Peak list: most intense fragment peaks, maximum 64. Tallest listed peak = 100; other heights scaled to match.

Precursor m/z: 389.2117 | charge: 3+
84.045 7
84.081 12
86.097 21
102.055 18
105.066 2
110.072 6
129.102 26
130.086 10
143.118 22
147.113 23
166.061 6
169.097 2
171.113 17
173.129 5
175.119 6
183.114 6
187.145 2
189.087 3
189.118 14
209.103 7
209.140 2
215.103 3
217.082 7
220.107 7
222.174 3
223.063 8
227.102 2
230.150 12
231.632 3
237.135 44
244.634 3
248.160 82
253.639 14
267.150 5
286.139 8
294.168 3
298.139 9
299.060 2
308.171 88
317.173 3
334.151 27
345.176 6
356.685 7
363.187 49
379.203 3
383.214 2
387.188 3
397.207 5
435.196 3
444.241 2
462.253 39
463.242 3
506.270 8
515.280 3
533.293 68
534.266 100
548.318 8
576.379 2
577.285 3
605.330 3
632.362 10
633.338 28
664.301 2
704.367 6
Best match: VHAPEVAVDTK (confidence 0.99)
Error: -0.5 ppm | Share of listed intensity explained: 82% | Backbone bonds with an ion: 8 of 10 | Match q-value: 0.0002 | Neutral mass: 1164.613 Da
Peak assignments: imm. E-H2O at 84.045; imm. K-NH3 at 84.081; imm. E at 102.055; imm. H at 110.072; y1-H2O at 129.102; y1-NH3 at 130.086; internal VA-CO at 143.118; y1 at 147.113; internal AP at 169.097; internal VA at 171.113; internal DT-CO at 189.087; internal HA at 209.103; a2 at 209.140; internal VD at 215.103; internal DT at 217.082; internal PE at 227.102; y2-H2O at 230.150; y4^2 at 231.632; b2 at 237.135; y2 at 248.160; y5^2 at 267.150; internal AVD at 286.139; internal APE at 298.139; b3 at 308.171; b6^2 at 317.173; y3-H2O at 345.176; y3 at 363.187; internal AVDT at 387.188; internal APEV at 397.207; internal HAPE at 435.196; y4-H2O at 444.241; y4 at 462.253; a5 at 506.270; y5-H2O at 515.280; y5 at 533.293; b5 at 534.266; y6 at 632.362; b6 at 633.338; b7 at 704.367

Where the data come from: Species: Arabidopsis thaliana. The protein sample was treated with trypsin for digestion. Note that the instrument was Q Exactive HF. The software merged each recognised isotope cluster into one peak at charge 1.